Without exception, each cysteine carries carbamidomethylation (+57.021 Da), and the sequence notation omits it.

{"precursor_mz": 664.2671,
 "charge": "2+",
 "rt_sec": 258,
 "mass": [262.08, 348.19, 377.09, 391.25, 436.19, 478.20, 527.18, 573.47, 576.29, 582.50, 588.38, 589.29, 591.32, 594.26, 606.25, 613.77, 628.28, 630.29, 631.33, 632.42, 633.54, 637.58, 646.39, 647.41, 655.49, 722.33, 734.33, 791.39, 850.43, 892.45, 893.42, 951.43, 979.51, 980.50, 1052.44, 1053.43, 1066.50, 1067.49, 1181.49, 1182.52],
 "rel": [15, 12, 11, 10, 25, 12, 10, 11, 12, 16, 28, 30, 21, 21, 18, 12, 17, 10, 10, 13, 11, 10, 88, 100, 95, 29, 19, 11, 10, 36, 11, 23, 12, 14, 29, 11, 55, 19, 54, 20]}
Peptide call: TCDTQKGTCEQ
Probability correct: 0.99
Other possibilities: none
Modified residues: only the fixed ones
Chemical formula: C49H82N16O23S2
Calculated mass: 1326.5180 Da
Intensity explained: 62%
Cleavages seen: 10 of 10
Neutral mass: 1326.520 Da
Peptide ends: one end was not made by the enzyme
Assignments: 436.19 (y3), 594.26 (y5), 722.33 (y6), 850.43 (y7), 951.43 (y8), 1066.50 (y9), 613.77 (y10++), 262.08 (b2), 377.09 (b3), 478.20 (b4), 606.25 (b5), 734.33 (b6), 791.39 (b7), 892.45 (b8), 1052.44 (b9), 1181.49 (b10), 591.32 (b10++), 576.29 (y5-H2O), 589.29 (b5-NH3), 655.49 (p-H2O++), 893.42 (b8 isotope), 1053.43 (b9 isotope), 1067.49 (y9 isotope), 1182.52 (b10 isotope)

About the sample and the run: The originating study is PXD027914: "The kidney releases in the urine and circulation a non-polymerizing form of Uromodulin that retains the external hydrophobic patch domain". Sample from Homo sapiens. Sample details: method: Orbitrap Fusion Lumos, chymotrypsin digest, CID. The protease used was chymotrypsin. The experiment used CID for fragmentation. Fragments were measured at unit resolution, so match them within 0.5 m/z.